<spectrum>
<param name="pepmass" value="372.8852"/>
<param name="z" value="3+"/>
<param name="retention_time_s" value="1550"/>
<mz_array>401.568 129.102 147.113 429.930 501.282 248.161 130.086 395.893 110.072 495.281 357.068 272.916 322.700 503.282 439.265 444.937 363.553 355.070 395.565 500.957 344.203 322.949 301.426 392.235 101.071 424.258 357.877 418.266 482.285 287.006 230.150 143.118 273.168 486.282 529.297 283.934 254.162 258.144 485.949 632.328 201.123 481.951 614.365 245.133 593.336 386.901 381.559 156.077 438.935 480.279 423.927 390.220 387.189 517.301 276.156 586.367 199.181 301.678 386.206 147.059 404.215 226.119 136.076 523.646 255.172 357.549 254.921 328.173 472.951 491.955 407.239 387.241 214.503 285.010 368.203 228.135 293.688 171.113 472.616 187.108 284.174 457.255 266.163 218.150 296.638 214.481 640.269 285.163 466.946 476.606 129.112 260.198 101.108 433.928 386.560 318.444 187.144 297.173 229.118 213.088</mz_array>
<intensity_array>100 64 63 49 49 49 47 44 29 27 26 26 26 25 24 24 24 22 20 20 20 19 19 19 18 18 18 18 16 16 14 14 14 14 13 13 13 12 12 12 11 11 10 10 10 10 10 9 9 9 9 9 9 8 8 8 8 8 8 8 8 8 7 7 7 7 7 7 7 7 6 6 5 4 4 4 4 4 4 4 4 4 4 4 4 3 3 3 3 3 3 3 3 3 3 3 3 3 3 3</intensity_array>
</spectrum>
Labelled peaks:
y1 +K	147.113
y2 +E	276.156
y3 +Q	404.215
y4 +V	503.282
b5	501.282
b6 +I	614.365
y1-H2O	129.102
y1-NH3	130.086
y2-H2O	258.144
y3-H2O	386.206
y3-NH3	387.189
a6	586.367
immonium Q	101.071
immonium K	101.108
immonium R	129.112
Possible peptides:
1. SRVTGIVQEK - almost certain
Molecular formula: C47H85N15O16 | Theoretical neutral mass: 1115.6299 Da | Matched intensity: 23% | Bond coverage: 5 of 9 | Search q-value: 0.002 | Organism: Mus musculus | Neutral mass: 1115.634 Da

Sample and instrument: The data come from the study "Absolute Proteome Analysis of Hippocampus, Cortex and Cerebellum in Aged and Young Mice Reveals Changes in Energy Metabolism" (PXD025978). Species of origin: Mus musculus. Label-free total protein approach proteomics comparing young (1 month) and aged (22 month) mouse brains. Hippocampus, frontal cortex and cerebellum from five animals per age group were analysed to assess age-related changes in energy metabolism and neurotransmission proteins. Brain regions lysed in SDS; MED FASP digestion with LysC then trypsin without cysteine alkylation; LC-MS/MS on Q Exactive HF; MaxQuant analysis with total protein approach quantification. Digestion: trypsin. Instrument: Q Exactive HF (fragmentation by HCD).